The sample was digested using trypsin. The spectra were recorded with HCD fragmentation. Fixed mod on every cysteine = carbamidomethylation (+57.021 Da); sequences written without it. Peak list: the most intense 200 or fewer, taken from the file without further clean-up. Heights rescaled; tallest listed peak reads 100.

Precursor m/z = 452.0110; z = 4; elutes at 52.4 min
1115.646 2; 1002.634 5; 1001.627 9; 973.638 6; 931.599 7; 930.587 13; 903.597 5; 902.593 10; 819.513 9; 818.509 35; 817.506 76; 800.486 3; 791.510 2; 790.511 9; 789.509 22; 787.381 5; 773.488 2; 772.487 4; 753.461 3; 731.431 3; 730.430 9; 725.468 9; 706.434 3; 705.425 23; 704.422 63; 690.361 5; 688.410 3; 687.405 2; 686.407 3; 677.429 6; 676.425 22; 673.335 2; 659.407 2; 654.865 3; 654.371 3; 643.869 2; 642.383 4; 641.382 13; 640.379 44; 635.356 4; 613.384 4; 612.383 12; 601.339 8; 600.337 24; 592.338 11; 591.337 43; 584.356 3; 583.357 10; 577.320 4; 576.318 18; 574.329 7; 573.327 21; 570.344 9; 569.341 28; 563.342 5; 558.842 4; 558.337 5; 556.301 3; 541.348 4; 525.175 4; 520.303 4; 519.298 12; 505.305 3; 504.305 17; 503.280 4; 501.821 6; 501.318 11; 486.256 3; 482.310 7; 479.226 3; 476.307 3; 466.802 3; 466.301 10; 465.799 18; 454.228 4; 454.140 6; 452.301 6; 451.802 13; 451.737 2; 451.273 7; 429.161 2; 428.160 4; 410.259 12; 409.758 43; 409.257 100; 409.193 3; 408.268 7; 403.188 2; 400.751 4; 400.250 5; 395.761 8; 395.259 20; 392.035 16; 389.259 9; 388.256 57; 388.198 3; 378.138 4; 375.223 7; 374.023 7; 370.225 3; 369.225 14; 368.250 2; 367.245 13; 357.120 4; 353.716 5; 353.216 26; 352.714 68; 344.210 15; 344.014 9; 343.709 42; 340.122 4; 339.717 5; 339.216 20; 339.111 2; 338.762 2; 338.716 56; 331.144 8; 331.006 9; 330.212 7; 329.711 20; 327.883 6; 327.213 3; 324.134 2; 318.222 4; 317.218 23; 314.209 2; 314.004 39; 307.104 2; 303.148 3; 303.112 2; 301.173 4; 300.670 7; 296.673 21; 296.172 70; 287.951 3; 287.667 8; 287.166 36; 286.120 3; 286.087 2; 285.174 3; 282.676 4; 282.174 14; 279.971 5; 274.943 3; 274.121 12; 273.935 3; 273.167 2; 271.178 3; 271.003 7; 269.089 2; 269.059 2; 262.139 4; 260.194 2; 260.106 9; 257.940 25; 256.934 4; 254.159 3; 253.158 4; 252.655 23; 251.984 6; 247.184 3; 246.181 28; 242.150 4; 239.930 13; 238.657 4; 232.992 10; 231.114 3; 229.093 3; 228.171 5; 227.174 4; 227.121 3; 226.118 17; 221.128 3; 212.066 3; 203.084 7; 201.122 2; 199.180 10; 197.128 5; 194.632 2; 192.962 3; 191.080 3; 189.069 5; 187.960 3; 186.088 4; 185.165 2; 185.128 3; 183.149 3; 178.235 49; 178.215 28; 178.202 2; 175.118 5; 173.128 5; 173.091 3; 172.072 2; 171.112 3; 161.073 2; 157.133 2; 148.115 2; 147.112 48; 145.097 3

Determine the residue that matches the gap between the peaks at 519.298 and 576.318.
It works out to 57.020, which fits glycine (G) (residue mass 57.021).

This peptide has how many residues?
It contains 17 residues.

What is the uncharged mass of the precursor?
1804.015 Da. Working: subtract the proton mass 1.00728 from the m/z, then multiply by 4.

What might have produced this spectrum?
RPIHSILIANNGMAAVK - 0.99

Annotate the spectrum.
y1 (147.112), y2 (246.181), y3 (317.218), y4 (388.256), y4²⁺ (194.632), y5 (519.298), y6 (576.318), y7 (690.361), b3 (367.245), b4 (504.305), b4²⁺ (252.655), b5 (591.337), b5²⁺ (296.172), b6 (704.422), b6²⁺ (352.714), b7 (817.506), b7²⁺ (409.257), b8 (930.587), b8²⁺ (465.799), b9 (1001.627), b9²⁺ (501.318), b10²⁺ (558.337), b12²⁺ (643.869), y2-H2O (228.171), y7-NH3 (673.335), y8-NH3 (787.381), y10-NH3²⁺ (486.256), b3-H2O²⁺ (175.118), b5-H2O (573.327), b5-H2O²⁺ (287.166), b6-H2O (686.407), b6-H2O²⁺ (343.709), b7-NH3 (800.486), b7-H2O²⁺ (400.250), b12-NH3²⁺ (635.356), a4 (476.307), a5 (563.342), a6 (676.425), a7 (789.509), a8 (902.593), a9 (973.638), int IA-CO (157.133), int GM-CO (161.073), int AV (171.112), int NG (172.072), int SI-CO (173.128), int IA (185.128), int AN (186.088), int GM (189.069), int IL-CO (199.180), int SI (201.122), int MA (203.084), int IL (227.174), int NN (229.093), int AAV (242.150), int GMA (260.106), int MAA (274.121), int NGM (303.112), int SIL (314.209), int GMAA (331.144), y1 isotope (148.115), y2 isotope (247.184), b4²⁺ isotope (253.158), b5-H2O²⁺ isotope (287.667), b5²⁺ isotope (296.673), y3 isotope (318.222), b6-H2O²⁺ isotope (344.210), b6²⁺ isotope (353.216), b6²⁺ 2nd isotope (353.716), b3 isotope (368.250), y4 isotope (389.259), b7-H2O²⁺ isotope (400.751), b7²⁺ isotope (409.758), b7²⁺ 2nd isotope (410.259), b8²⁺ isotope (466.301), b8²⁺ 2nd isotope (466.802), b9²⁺ isotope (501.821), b4 isotope (505.305), y5 isotope (520.303), b10²⁺ isotope (558.842), b5-H2O isotope (574.329), y6 isotope (577.320), b5 isotope (592.338), a6 isotope (677.429), b6-H2O isotope (687.405), b6 isotope (705.425), b6 2nd isotope (706.434), a7 isotope (790.511), a7 2nd isotope (791.510), b7 isotope (818.509), b7 2nd isotope (819.513), a8 isotope (903.597), b8 isotope (931.599), b9 isotope (1002.634)
Probable second peptide in the scan: ATFTLPPR, 2+, precursor 451.76. Ions: b2 (173.091), y3 (369.225), y4 (482.310), y5 (583.357), y6 (730.430)